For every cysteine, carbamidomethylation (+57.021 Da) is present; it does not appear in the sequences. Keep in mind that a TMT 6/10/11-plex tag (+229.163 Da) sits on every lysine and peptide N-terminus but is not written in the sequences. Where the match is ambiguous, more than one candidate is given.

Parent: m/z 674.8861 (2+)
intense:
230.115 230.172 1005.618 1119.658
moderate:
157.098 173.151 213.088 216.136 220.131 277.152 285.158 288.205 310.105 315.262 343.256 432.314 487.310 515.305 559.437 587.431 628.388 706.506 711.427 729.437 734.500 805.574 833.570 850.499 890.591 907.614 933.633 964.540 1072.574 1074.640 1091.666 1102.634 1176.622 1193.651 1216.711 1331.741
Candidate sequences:
* KFVGDNPN: near certain, 99%
Elemental formula: C55[13C]8H99N13[15N]2O17
Theoretical neutral mass: 1347.7552 Da
Mass error: +1.8 ppm
Matched intensity: 58%
Backbone bonds with an ion: 7 of 7
Order not fixed by the main ion series: none
Assignments: 157.098 [internal VG] | 213.088 [y2-NH3] | 230.115 [y2] | 230.172 [tag ion] | 559.437 [a1] | 587.431 [b1] | 706.506 [a2] | 734.500 [b2] | 805.574 [a3] | 833.570 [b3] | 890.591 [b4] | 1005.618 [b5] | 1091.666 [a6] | 1102.634 [b6-NH3] | 1119.658 [b6] | 1216.711 [b7]

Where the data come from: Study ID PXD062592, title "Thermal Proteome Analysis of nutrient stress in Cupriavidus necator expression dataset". The specimen is from Cupriavidus necator H16. Experimental condition: strain: H16; material: cells. Digest: trypsin. Instrument | Q Exactive. Fragment peaks have been charge-reduced to 1+ wherever their charge could be determined.